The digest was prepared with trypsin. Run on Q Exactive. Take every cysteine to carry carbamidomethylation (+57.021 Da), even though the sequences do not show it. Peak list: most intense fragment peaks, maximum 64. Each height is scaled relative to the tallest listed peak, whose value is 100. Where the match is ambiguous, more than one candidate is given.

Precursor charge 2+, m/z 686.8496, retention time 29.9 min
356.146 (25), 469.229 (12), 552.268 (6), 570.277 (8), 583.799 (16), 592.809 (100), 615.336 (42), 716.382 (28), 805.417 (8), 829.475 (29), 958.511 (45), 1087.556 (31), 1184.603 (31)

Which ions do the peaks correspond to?
615.336: y5; 716.382: y6 +T; 829.475: y7 +L; 958.511: y8 +E; 1087.556: y9 +E; 1184.603: y10 +P; 592.809: y10^2; 583.799: y10-18^2; 356.146: int(PEE); 469.229: int(PEEL); 570.277: int(PEELT)

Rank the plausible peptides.
TSPEELTPEEIK
Posterior probability: 99%
Not ruled out: none close

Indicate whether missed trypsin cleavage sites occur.
No site was missed.

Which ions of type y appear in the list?
y5, y6, y7, y8, y9 and y10.

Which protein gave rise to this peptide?
Formate--tetrahydrofolate ligase (THFS, Q9SPK5), residues 204 to 215; the same sequence is also encoded elsewhere (other genes: 2).